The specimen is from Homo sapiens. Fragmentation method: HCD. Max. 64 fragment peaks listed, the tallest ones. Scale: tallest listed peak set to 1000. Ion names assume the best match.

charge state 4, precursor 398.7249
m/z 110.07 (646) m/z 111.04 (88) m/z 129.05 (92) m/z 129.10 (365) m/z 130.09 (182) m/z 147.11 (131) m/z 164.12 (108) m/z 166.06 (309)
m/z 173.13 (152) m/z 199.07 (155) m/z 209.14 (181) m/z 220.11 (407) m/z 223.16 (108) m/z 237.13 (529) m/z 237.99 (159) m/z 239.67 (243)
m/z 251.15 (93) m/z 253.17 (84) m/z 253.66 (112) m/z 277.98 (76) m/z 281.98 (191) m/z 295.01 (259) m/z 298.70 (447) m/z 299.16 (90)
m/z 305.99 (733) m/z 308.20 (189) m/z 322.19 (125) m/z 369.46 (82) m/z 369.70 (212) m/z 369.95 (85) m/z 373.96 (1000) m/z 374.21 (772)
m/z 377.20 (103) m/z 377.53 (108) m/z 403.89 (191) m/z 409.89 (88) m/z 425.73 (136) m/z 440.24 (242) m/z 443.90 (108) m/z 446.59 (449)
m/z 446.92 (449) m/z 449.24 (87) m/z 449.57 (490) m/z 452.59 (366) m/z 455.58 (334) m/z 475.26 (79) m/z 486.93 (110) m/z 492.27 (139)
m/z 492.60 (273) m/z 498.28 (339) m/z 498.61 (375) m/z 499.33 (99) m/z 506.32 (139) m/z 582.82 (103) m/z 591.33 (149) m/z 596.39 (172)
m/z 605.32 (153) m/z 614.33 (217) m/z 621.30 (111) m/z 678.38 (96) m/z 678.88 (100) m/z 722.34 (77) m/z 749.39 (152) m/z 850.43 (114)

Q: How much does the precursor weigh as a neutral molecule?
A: Subtract 1.00728 from the m/z and multiply the result by 4: 1590.870 Da.

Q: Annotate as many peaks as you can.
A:
mz,ion
110.07,imm H
129.10,y1-H2O
130.09,y1-NH3
147.11,y1
209.14,a2
237.13,b2
253.66,b4++
373.96,y12++++
374.21,y12++++ iso1
425.73,y7++
452.59,y11+++
498.28,y12+++
498.61,y12+++ iso1
506.32,b4
678.38,y11++
678.88,y11++ iso1
749.39,y6
850.43,y7

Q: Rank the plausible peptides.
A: VHLRVHTGERPYK
Confidence: very high